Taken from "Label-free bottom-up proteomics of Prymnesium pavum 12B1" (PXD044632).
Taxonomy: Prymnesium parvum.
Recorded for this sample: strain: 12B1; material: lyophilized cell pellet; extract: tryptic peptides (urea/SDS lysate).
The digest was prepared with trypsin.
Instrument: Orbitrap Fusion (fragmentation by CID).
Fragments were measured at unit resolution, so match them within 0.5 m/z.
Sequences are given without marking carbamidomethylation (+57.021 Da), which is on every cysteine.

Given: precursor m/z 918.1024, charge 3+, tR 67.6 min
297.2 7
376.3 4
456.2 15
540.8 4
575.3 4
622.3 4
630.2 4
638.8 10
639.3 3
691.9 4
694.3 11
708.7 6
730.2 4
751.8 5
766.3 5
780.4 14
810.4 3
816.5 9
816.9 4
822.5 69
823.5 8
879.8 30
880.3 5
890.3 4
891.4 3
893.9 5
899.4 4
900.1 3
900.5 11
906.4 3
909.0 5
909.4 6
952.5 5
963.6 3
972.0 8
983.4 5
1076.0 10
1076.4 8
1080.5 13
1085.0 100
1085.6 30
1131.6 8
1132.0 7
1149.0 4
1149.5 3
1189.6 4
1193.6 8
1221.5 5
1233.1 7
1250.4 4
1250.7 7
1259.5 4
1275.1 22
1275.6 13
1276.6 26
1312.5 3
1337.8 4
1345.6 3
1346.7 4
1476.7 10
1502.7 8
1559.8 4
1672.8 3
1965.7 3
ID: DGDPAKPEVGGGLGPEPVKEEFGNGDGK - 0.99
Modified residues: none | Formula: C118H182N32O44 | Monoisotopic mass: 2751.2988 Da | Error: -4.9 ppm | Share of listed intensity explained: 68% | From protein: EF-hand domain-containing protein (AB1Y20_005069, A0AB34J298) | Location: 8-35 | Organism: Prymnesium parvum | Order not shown by the fragments: G2-D3, P4-A5, P7-E8, G11-L13, P15-E16, P17-K19, F22-G23, G25-D26, G27-K28
Peak identities: 1085.0 y22++ | 822.5 y25+++ | 879.8 y27+++ | 1276.6 y12 | 1275.1 b26++ | 456.2 b5 | 780.4 y15++ | 1080.5 y10 or b12 | 694.3 y7 | 1476.7 b16 | 638.8 y12++ | 1076.0 y22-H2O++ | 816.5 y25-H2O+++ | 972.0 y20++ | 1502.7 y14 | 1193.6 b13 | 1233.1 y25++ | 1250.7 b14 | 1132.0 b23++ | 909.4 b9 | 952.5 y9 | 893.9 y18++ | 751.8 y14++ | 1259.5 y12-NH3 | 1559.8 y15 | 376.3 y4 | 1149.0 y23++ | 810.4 b8